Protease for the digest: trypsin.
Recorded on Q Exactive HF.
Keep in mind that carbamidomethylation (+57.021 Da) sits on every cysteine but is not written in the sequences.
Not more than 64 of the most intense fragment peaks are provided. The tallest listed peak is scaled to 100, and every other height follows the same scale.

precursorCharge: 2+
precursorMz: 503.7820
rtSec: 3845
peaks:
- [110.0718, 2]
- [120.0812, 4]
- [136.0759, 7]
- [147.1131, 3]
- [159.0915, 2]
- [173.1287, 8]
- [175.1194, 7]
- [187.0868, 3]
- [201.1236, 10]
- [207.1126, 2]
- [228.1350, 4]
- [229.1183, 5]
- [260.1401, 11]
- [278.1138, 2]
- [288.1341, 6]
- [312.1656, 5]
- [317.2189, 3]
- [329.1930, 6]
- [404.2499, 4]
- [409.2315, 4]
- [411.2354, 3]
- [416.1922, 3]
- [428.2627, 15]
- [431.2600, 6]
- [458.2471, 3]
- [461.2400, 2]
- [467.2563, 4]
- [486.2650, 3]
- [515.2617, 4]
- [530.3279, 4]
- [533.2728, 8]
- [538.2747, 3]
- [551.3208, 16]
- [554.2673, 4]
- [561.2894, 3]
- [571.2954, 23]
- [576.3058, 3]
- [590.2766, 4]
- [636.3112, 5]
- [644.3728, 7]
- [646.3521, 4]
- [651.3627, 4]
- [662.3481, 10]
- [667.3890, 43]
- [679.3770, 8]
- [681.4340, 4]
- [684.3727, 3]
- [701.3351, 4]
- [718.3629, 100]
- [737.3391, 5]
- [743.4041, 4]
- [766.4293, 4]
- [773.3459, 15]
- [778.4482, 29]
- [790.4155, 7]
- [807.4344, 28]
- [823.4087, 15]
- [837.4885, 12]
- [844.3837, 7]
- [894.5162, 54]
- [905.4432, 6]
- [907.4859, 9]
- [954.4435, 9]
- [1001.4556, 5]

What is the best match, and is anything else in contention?
VEVQFSAVK [99%]

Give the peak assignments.
147.1131  y1
317.2189  y3
404.2499  y4
551.3208  y5
679.3770  y6
778.4482  y7
907.4859  y8
229.1183  b2
662.3481  y6-NH3
201.1236  a2
120.0812  immonium F

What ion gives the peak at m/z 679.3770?
The ion at m/z 679.3770 is y6, corresponding to the last 6 residues (QFSAVK), charge 1+.